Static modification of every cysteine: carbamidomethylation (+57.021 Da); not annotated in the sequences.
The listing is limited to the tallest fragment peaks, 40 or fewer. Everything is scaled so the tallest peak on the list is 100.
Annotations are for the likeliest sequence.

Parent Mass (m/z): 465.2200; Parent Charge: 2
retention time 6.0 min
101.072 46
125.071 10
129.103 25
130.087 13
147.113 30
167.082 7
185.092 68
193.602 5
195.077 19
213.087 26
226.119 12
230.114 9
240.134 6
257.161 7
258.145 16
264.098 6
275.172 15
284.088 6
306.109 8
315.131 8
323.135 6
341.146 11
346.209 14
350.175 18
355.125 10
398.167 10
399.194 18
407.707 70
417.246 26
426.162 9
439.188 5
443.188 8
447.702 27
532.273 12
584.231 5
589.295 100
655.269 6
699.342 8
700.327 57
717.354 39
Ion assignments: y1 +K (147.113), y2 +Q (275.172), y3 +A (346.209), y4 +A (417.246), y5 +D (532.273), y6 +G (589.295), y7 +Q (717.354), y8++ +P (407.707), b2 +DP (213.087), b3 +Q (341.146), b4 +G (398.167), b6 +DA (584.231), b7 +A (655.269), y1-H2O (129.103), y1-NH3 (130.087), y2-H2O (257.161), y2-NH3 (258.145), y7-H2O (699.342), y7-NH3 (700.327), y7-H2O++ (350.175), y8-NH3++ (399.194), b2-H2O (195.077), b3-H2O (323.135), a2 (185.092), int PQ (226.119), int GDAA (315.131), imm Q (101.072)
Interpretation: DPQGDAAQK - 99%
Calculated mass: 928.4250 Da
Bond coverage: 8 of 8
From protein: Alpha-1-antitrypsin (SERPINA1, P01009)
Organism: Homo sapiens
Order taken from the database: none

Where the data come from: This one is from Homo sapiens. Recorded for this sample: material: blood plasma; clinical group: obesity; extract: undepleted plasma digest. Fragmentation type: HCD.